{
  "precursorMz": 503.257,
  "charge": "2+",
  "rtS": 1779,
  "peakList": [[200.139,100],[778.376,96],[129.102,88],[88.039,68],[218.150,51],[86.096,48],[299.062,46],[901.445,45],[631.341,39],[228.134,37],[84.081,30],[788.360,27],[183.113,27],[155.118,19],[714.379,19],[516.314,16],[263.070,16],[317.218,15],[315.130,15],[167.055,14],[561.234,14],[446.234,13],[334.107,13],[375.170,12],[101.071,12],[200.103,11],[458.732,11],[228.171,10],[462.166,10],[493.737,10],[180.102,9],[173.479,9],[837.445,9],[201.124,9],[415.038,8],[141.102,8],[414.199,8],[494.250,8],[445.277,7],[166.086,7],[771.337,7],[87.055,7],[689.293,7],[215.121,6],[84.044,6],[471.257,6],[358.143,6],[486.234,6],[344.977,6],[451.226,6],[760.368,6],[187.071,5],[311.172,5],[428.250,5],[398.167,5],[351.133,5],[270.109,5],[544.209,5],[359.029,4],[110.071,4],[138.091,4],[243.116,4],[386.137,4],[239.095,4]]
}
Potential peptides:
#1 NLM[Oxidation]DAQVKA (almost certain, 99%)
PTMs: oxidation on M3 | Explained intensity: 68% | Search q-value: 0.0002 | Source protein: T-complex protein 1 subunit theta (CCT8, P50990) | Position in protein: 274-282 | Taxon: Homo sapiens
Annotation: 84.04: immonium Q-17; 84.08: immonium K-17; 86.10: immonium L/I; 87.06: a1; 88.04: immonium D; 101.07: immonium Q; 187.07: int. DA; 200.10: int. AQ; 200.14: a2; 201.12: y2-17; 218.15: y2; 228.13: b2; 228.17: int. VK; 263.07: int. M[Oxidation]D; 311.17: b3-64; 315.13: int. DAQ; 317.22: y3; 334.11: int. M[Oxidation]DA; 358.14: b3-17; 375.17: b3; 414.20: int. DAQV; 428.25: y4-17; 445.28: y4; 446.23: y8^2+; 458.73: b8^2+; 462.17: int. M[Oxidation]DAQ; 471.26: p-64^2+; 494.25: p-18^2+; 516.31: y5; 544.21: b5-17; 561.23: b5; 631.34: y6; 689.29: b6; 714.38: y7-64; 760.37: y7-18; 771.34: b7-17; 778.38: y7; 788.36: b7

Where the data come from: Source organism: Homo sapiens. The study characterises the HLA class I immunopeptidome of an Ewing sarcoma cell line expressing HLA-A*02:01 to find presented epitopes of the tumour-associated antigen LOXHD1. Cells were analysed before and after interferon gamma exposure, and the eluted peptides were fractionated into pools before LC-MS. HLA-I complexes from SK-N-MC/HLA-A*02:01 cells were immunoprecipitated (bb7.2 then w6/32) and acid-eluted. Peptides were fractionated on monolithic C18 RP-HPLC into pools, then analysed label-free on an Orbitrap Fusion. Recorded for this sample: run type: fraction series; strain: SK-N-MC expressing HLA-A*02:01; material: cells; health: Ewing sarcoma; treatment: interferon gamma; dose: 100 IU/mL; time: 24 h; extract: HLA class I peptides (bb7.2 immunoprecipitation); fraction: 5. The peptides were measured without protease digestion. Instrument = Orbitrap Fusion; fragmentation = HCD.